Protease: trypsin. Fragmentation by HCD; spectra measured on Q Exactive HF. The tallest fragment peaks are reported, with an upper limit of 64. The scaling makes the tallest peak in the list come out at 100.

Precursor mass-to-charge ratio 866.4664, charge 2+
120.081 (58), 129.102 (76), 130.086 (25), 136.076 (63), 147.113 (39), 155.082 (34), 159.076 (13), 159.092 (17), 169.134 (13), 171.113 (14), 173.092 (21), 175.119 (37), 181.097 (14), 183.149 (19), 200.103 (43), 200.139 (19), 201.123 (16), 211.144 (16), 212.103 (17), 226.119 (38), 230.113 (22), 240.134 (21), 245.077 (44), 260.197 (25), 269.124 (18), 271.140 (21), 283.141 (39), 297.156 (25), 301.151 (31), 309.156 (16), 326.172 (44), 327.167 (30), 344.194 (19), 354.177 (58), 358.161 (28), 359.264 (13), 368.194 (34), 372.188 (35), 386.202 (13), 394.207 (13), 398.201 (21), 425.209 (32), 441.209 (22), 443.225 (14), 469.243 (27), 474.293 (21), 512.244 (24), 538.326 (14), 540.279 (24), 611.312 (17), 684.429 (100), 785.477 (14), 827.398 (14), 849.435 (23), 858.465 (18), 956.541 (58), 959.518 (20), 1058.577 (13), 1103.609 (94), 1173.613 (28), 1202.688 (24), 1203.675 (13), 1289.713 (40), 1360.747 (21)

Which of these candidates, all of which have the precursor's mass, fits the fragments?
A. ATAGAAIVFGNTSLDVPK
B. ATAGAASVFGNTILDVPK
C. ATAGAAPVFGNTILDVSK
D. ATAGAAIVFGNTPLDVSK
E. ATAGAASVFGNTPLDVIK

Answer: E

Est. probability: 0.99
Matched peaks:
120.081: F immonium
129.102: y1-H2O+
130.086: y1-NH3+
147.113: y1+
155.082: b2-H2O+
159.076: internal-AS
173.092: b2+
183.149: internal-PL-CO
200.103: internal-AGA
211.144: internal-PL
212.103: internal-TAG-H2O
226.119: b3-H2O+
230.113: internal-TAG
260.197: y2+
271.140: internal-AGAA
283.141: b4-H2O+
301.151: b4+
326.172: internal-PLD
344.194: a5+
354.177: b5-H2O+
359.264: y3+
372.188: b5+
443.225: b6+
474.293: y4+
512.244: b7-H2O+
538.326: internal-PLDVI
611.312: b8-H2O+
684.429: y6+
785.477: y7+
956.541: y9+
1103.609: y10+
1202.688: y11+
1289.713: y12+
1360.747: y13+